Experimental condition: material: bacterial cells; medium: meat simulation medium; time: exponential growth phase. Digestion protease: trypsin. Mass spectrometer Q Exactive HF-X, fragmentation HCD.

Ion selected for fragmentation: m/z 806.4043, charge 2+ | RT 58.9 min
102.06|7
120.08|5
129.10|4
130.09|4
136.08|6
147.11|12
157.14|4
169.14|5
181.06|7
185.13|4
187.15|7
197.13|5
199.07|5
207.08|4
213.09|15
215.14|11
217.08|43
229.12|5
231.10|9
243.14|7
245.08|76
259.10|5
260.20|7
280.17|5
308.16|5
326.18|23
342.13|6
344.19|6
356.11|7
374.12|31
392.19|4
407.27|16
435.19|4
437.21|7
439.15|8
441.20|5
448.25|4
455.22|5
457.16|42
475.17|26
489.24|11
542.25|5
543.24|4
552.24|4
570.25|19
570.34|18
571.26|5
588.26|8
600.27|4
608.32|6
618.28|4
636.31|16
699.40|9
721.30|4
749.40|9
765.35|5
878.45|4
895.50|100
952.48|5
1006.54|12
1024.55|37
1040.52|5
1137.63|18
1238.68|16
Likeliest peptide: DEETLEPVEYFIK [99%]
Calculated monoisotopic mass: 1610.7716 Da
Bond coverage: 9 of 12
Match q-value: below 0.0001
Precursor neutral mass: 1610.794 Da
Peaks accounted for: imm E 102.06; imm F 120.08; y_1-18 129.10; y_1-17 130.09; imm Y 136.08; y_1 147.11; int. PV-28 169.14; int. TL-28 187.15; int. PV 197.13; int. ET-18 213.09; int. TL 215.14; a_2 217.08; int. VE 229.12; int. ET 231.10; int. LE 243.14; b_2 245.08; int. EE 259.10; y_2 260.20; int. EPV-18 308.16; int. EPV 326.18; int. ETL 344.19; b_3-18 356.11; b_3 374.12; int. VEY 392.19; y_3 407.27; y_7^2+ 448.25; int. EPVE 455.22; b_4-18 457.16; b_4 475.17; int. PVEY 489.24; b_5-18 570.25; y_4 570.34; b_5 588.26; int. PVEYF 636.31; int. PVEYFI 749.40; y_7 895.50; y_8-18 1006.54; y_8 1024.55; y_9 1137.63; y_10 1238.68